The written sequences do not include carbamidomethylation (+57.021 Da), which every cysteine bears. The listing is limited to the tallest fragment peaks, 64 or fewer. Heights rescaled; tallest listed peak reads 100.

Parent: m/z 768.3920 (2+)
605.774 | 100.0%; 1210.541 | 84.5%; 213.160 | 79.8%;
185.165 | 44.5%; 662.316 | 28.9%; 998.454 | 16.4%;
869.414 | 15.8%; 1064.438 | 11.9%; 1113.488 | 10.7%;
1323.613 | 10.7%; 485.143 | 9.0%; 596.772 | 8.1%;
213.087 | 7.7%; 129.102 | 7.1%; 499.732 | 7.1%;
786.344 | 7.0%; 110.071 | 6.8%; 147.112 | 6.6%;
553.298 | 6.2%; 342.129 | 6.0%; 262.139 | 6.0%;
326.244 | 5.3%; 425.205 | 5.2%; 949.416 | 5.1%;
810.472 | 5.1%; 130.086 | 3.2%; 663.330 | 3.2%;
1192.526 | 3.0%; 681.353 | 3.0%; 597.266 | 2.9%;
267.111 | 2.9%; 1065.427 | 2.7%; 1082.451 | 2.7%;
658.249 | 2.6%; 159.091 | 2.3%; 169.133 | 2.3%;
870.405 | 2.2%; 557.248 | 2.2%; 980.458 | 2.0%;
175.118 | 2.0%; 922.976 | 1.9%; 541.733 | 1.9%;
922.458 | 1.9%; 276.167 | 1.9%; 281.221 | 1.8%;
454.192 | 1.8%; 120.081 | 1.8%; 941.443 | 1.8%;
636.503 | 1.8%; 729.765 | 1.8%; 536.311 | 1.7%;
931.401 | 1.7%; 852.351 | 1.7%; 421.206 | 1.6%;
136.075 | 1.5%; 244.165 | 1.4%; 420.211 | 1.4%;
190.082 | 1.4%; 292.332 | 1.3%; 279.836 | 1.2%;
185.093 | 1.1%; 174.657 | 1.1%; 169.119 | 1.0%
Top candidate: VLLPDEGMQKYDK
Confidence in the match: 99%
PTMs: none
Precursor error: -0.4 ppm
Matched intensity: 83%
Bonds covered: 10 of 12
Neutral mass: 1534.769 Da
Order not fixed by the main ion series: V1-L2, G7-M8
Labelled peaks:
ion	m/z
y1	147.112
y2	262.139
y3	425.205
y4	553.298
y5	681.353
y7	869.414
y8	998.454
y8^2	499.732
y9	1113.488
y9^2	557.248
y10	1210.541
y10^2	605.774
y11	1323.613
y11^2	662.316
b2	213.160
b3	326.244
y1-18	129.102
y1-17	130.086
y8-18	980.458
y10-18	1192.526
y10-18^2	596.772
y10-17^2	597.266
a2	185.165
int. PD-28	185.093
int. PD	213.087
int. PDE	342.129
int. PDEGMQ	658.249
imm(Y)	136.075

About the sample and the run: Sample from Homo sapiens. Fragment ions were generated by HCD.